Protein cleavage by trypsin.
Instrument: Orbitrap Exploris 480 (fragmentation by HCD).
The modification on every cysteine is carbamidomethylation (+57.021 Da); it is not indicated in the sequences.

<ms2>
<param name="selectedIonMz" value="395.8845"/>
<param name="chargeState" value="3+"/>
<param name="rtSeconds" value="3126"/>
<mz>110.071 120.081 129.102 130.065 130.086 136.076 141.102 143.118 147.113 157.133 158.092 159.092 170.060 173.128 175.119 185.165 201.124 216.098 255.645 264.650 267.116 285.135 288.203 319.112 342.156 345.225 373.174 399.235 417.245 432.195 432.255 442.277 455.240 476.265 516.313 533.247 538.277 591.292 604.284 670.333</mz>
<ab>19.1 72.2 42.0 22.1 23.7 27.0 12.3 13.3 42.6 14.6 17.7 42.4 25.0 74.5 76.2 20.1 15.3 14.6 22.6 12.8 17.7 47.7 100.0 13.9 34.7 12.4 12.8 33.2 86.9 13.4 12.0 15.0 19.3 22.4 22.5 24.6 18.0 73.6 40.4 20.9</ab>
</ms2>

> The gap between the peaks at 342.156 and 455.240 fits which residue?
Gap 113.084: leucine or isoleucine (L/I), residue mass 113.084.

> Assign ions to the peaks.
175.12 is y1, 288.20 is y2, 417.25 is y3, 516.31 is y4, 285.14 is b2, 342.16 is b3, 455.24 is b4, 670.33 is b6, 158.09 is y1-17, 399.24 is y3-18, 538.28 is b5-18, 216.10 is int(TN), 110.07 is immonium H, 120.08 is immonium F

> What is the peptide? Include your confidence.
FHGLTNVELR (99%)

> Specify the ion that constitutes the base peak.
m/z 288.203 = y2; the last 2 residues (LR), charge 1+.

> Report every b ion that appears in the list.
b2, b3, b4 and b6.